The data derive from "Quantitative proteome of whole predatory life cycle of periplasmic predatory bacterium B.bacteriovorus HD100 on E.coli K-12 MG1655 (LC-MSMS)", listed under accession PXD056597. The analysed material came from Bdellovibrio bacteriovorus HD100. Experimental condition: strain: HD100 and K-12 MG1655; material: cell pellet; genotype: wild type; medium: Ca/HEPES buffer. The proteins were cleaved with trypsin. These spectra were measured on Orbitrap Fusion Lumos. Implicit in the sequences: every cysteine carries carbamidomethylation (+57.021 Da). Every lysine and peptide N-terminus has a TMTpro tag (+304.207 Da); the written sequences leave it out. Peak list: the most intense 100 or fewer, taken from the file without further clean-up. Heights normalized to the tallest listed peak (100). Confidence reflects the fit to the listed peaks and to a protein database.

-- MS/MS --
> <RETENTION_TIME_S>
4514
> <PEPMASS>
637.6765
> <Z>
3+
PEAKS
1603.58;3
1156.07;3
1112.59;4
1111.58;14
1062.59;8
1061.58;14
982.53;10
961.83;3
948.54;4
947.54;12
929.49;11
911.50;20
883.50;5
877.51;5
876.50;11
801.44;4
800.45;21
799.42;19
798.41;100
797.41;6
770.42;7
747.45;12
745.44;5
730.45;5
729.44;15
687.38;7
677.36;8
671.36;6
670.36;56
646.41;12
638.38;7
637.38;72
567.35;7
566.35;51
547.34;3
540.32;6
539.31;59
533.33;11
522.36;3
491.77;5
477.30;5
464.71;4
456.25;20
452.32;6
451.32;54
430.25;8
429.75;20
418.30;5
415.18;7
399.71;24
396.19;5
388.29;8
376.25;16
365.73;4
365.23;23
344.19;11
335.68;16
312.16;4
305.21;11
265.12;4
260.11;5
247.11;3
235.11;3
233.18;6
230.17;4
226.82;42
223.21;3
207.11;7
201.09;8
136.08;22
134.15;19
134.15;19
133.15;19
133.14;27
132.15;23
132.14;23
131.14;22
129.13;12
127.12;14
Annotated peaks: 451.32 is y1 +K, 566.35 is y2 +D, 800.45 is y4 +YA, 929.49 is y5 +E, 376.25 is b1 +A, 539.31 is b2 +Y, 670.36 is b3 +M, 798.41 is b4 +Q, 911.50 is b5 +L, 982.53 is b6 +A, 1111.58 is b7 +E, 770.42 is a4, 883.50 is a5, 201.09 is internal AE, 207.11 is internal YA-CO, 235.11 is internal YA, 260.11 is internal MQ, 136.08 is imm(Y), 305.21 is tag ion, 127.12 is reporter, 129.13 is reporter, 131.14 is reporter, 132.14 is reporter, 132.15 is reporter, 133.14 is reporter, 133.15 is reporter, 134.15 is reporter, 134.15 is reporter, 452.32 is y1 iso1, 540.32 is b2 iso1, 567.35 is y2 iso1, 671.36 is b3 iso1, 799.42 is b4 iso1
Rank 1: AYMQLAEYADK 0.99
Molecular formula: C74[13C]14H137N15[15N]4O25S
Cleavages seen: 9 of 10
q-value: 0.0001
Species: Bdellovibrio bacteriovorus
Precursor neutral mass: 1910.008 Da